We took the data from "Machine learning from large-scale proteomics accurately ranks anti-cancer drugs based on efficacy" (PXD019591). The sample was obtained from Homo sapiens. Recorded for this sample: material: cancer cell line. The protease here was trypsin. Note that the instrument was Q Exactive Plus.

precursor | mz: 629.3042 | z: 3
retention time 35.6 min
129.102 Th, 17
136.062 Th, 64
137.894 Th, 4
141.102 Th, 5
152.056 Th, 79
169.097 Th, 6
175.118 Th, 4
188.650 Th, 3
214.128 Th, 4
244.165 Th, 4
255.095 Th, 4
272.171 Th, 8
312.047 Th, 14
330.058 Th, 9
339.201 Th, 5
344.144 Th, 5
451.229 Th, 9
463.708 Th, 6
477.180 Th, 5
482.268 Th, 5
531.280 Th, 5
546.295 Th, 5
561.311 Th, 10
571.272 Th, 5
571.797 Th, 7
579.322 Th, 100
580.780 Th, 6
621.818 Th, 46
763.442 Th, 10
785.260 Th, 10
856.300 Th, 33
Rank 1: RGS[Phospho]M[Oxidation]EQAPAVALPPTHK
Certainty: 0.99
Could also be: none found
PTMs: phosphorylation on S3 and oxidation on M4 | Error: -0.5 ppm | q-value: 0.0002 | Species: Homo sapiens | Neutral mass: 1884.891 Da
Fragment annotation: y1-H2O at 129.102, b2 at 214.128, APAV internal at 339.201, b6-H3PO4++ at 344.144, b9-H3PO4++ at 463.708, b8++ at 477.180, y4 at 482.268, y5-H2O at 561.311, y5 at 579.322, y7 at 763.442, b6 at 785.260, b7 at 856.300